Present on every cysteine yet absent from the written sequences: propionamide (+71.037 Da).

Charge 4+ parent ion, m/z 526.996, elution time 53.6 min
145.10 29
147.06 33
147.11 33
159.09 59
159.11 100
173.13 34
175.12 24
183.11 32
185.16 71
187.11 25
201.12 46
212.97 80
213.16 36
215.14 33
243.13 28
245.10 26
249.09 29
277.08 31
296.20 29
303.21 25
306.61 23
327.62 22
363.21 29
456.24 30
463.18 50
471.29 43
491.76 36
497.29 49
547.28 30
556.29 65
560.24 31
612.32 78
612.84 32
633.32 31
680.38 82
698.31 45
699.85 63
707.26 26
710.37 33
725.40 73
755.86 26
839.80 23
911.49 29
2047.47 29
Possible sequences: {"SVM[+15.9949]EPM[+15.9949]CLEAWLDGHRK": "confident"}
Modified residues: oxidation on M3 and oxidation on M6
Molecular formula: C89H141N25O28S3
Share of listed intensity explained: 57%
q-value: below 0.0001
Protein: 3-hydroxyanthranilate 3,4-dioxygenase (HAAO, Q0VCA8)
Position in protein: 176-192
Stretches of unproven order: S1-V2, M3-E4, G14-H15
Identified fragments: 147.11 is y1, 303.21 is y2, 497.29 is y4, 612.32 is y5, 725.40 is y6, 363.21 is y6++, 911.49 is y7, 456.24 is y7++, 491.76 is y8++, 556.29 is y9++, 612.84 is y10++, 699.85 is y11++, 187.11 is b2, 463.18 is b4, 560.24 is b5, 707.26 is b6, 547.28 is y9-H2O++, 159.11 is a2, 215.14 is int LE-CO, 243.13 is int LE, 245.10 is int PM[+15.9949], 249.09 is int M[+15.9949]E-CO, 277.08 is int M[+15.9949]E, 159.09 is immonium W

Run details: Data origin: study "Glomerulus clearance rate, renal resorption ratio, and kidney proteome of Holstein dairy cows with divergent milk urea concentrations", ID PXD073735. Source organism: Bos taurus. The sample: strain: German Holstein; material: kidney cortex and medulla; medium: total mixed ration, 15% crude protein. For digestion, trypsin was used. Instrument | Q Exactive HF.